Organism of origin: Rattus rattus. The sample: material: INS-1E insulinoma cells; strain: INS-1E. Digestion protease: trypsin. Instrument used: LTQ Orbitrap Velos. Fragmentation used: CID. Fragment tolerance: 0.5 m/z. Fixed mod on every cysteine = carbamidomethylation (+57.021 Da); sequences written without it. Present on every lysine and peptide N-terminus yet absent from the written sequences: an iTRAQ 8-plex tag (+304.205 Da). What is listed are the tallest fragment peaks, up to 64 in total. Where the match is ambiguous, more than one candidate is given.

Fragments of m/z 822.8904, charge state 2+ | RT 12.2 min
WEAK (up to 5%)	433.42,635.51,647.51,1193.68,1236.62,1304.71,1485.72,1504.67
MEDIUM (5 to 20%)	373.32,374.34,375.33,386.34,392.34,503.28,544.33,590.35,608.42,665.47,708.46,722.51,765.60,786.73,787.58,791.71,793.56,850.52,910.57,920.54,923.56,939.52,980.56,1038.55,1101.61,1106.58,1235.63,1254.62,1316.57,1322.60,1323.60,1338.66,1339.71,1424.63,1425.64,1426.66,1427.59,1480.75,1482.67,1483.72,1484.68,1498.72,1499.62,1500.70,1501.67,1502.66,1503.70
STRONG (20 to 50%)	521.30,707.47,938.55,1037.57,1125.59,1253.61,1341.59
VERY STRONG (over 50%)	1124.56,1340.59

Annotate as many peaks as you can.
386.34 (y4), 544.33 (y6 +GT), 707.47 (y7 +Y), 923.56 (y9 +SE), 980.56 (y10 +G), 1037.57 (y11 +G), 1124.56 (y12 +S), 1253.61 (y13 +E), 392.34 (b1 +S), 521.30 (b2 +E), 608.42 (b3 +S), 665.47 (b4 +G), 722.51 (b5 +G), 938.55 (b7 +SE), 1101.61 (b8 +Y), 1316.57 (b11 +GTG), 1106.58 (y12-H2O), 1235.63 (y13-H2O), 503.28 (b2-H2O), 590.35 (b3-H2O), 647.51 (b4-H2O), 920.54 (b7-H2O), 910.57 (a7), 708.46 (y7 iso1), 939.52 (b7 iso1), 1038.55 (y11 iso1), 1125.59 (y12 iso1), 1254.62 (y13 iso1)

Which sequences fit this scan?
SESGGSEYGTGPGR
Assignment confidence: 99%

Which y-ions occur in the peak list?
y4, y6, y7, y9, y10, y11, y12 and y13.

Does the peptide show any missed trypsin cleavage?
Zero missed sites.